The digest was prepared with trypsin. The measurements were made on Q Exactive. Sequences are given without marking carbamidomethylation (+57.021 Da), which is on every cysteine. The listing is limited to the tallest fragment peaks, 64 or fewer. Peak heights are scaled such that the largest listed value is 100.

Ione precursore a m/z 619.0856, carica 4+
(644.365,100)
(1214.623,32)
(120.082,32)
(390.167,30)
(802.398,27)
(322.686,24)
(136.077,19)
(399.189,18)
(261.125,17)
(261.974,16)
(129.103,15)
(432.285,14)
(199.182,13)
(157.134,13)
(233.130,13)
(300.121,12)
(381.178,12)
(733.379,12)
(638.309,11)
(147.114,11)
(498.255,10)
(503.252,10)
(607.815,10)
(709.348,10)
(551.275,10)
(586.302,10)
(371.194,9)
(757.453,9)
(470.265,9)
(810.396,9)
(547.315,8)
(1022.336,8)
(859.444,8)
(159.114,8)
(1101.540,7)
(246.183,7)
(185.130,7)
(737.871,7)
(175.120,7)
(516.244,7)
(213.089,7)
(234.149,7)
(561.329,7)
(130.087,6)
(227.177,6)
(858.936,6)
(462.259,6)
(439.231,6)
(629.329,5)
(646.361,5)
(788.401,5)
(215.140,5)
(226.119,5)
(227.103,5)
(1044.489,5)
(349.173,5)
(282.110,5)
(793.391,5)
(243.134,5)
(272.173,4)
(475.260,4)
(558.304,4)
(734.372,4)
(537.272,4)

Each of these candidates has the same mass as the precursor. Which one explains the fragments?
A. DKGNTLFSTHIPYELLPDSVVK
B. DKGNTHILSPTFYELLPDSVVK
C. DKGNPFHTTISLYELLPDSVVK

Candidate A.

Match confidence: firm
Assigned peaks: [(147.114, "y(1)"), (246.183, "y(2)"), (432.285, "y(4)"), (547.315, "y(5)"), (644.365, "y(6)"), (322.686, "y(6)^2"), (757.453, "y(7)"), (558.304, "y(20)^4"), (516.244, "b(5)"), (629.329, "b(6)"), (1101.540, "b(10)"), (551.275, "b(10)^2"), (1214.623, "b(11)"), (607.815, "b(11)^2"), (737.871, "b(13)^2"), (802.398, "b(14)^2"), (858.936, "b(15)^2"), (129.103, "y(1)-H2O"), (130.087, "y(1)-NH3"), (226.119, "b(2)-H2O"), (227.103, "b(2)-NH3"), (793.391, "b(14)-H2O^2"), (199.182, "int LL-CO"), (213.089, "int PD"), (215.140, "int TL"), (227.177, "int LL"), (233.130, "int PY-CO"), (243.134, "int EL"), (261.125, "int PY"), (282.110, "int PDS-H2O"), (300.121, "int PDS"), (390.167, "int PYE"), (399.189, "int PDSV"), (439.231, "int STHI"), (503.252, "int IPYE"), (120.082, "immonium F"), (136.077, "immonium Y"), (859.444, "b(15)^2 M+1")]